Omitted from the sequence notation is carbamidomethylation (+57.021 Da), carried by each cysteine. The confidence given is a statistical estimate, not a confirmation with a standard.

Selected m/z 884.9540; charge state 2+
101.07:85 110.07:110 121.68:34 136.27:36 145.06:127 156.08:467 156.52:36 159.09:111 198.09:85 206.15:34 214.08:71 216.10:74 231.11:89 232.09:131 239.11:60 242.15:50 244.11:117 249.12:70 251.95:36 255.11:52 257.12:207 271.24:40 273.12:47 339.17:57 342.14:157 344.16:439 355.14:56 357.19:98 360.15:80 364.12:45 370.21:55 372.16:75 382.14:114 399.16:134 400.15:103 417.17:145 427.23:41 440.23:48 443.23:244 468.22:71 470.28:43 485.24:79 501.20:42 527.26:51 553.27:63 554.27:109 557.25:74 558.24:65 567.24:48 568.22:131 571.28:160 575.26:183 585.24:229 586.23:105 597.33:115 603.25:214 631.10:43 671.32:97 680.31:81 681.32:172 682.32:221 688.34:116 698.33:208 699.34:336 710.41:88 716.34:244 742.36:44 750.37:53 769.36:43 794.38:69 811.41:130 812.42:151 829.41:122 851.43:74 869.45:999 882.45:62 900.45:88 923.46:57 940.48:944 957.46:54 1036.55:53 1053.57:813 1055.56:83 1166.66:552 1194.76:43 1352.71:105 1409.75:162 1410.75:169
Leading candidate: SGSQGWLLAGIQQVSTH
Assignment confidence: high
Alternatives: none
Formula: C77H121N23O25
Monoisotopic mass: 1767.8904 Da
Precursor mass error: +1.7 ppm
Intensity explained: 81%
Cleavages seen: 15 of 16
Protein: Tim44-like domain protein (C7S16_2918, A0AAW9CUZ7)
Position in protein: 324-340
Protein's organism: Burkholderia thailandensis
Order not shown by the fragments: S1-G2
Peak identities:
101.07: immonium Q
110.07: immonium H
145.06: b2
156.08: y1
159.09: immonium W
198.09: internal SQ-H2O
214.08: b3-H2O
216.10: internal SQ
232.09: b3
239.11: y2-H2O
242.15: internal IQ
244.11: internal GW
255.11: internal GSQ-H2O
257.12: y2
273.12: internal GSQ
342.14: b4-H2O
344.16: y3
357.19: internal GWL
360.15: b4
370.21: internal IQQ
399.16: b5-H2O
400.15: b5-NH3
417.17: b5
427.23: internal GIQQ
443.23: y4
470.28: internal GWLL
553.27: y5-H2O
554.27: y5-NH3
571.28: y5
575.26: a6
585.24: b6-H2O
603.25: b6
681.32: y6-H2O
682.32: y6-NH3
688.34: a7
698.33: b7-H2O
699.34: y6
716.34: b7
811.41: b8-H2O
812.42: y7
829.41: b8
851.43: y8-H2O
869.45: y8
882.45: b9-H2O
900.45: b9
923.46: y9-NH3
940.48: y9
1036.55: y10-NH3
1053.57: y10
1166.66: y11
1409.75: y13
1410.75: y13 isotope

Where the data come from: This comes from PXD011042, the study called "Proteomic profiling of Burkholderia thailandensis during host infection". The study's record names Homo sapiens and Burkholderia thailandensis. Conditions of this sample: extract: total lysate (input); fraction: gel band 9. Peptides were generated by digestion with trypsin. Mass spectrometer used: Q Exactive.